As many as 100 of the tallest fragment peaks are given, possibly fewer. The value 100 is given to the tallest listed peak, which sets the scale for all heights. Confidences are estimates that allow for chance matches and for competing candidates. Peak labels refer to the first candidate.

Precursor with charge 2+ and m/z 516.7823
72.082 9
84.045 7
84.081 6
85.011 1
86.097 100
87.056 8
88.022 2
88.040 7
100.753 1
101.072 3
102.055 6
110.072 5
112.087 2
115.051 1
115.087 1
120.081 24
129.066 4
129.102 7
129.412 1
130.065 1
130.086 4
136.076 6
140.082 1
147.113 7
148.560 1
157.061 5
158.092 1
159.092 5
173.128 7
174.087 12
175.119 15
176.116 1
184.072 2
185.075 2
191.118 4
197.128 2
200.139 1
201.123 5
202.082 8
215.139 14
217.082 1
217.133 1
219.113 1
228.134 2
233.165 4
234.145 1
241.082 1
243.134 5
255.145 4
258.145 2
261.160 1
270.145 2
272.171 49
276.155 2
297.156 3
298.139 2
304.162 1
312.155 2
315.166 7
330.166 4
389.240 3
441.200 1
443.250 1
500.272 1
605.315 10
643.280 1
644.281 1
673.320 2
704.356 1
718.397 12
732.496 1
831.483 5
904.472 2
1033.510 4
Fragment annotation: 147.113: y_1 | 276.155: y_2 | 389.240: y_3 | 605.315: y_5 | 718.397: y_6 | 831.483: y_7 | 202.082: b_2 | 315.166: b_3 | 129.102: y_1-H2O | 130.086: y_1-NH3 | 258.145: y_2-H2O | 500.272: y_4-H2O | 184.072: b_2-H2O | 297.156: b_3-H2O | 298.139: b_3-NH3 | 87.056: a_1 | 174.087: a_2 | 173.128: internal SL-CO | 201.123: internal SL | 215.139: internal EL-CO | 217.082: internal SE | 243.134: internal EL | 312.155: internal LSE-H2O | 330.166: internal LSE | 443.250: internal LLSE | 84.045: imm E-H2O | 84.081: imm K-NH3 | 86.097: imm L/I | 102.055: imm E
Proposed peptide: NSLLSELEK (almost certain)
Modifications: none; Precursor error: +0.2 ppm; Intensity explained: 58%; Bonds covered: 6 of 8; Measured neutral mass: 1031.550 Da; Order not fixed by the main ion series: N1-S2, S5-E6

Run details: Proteins were digested with trypsin. Which instrument? Q Exactive.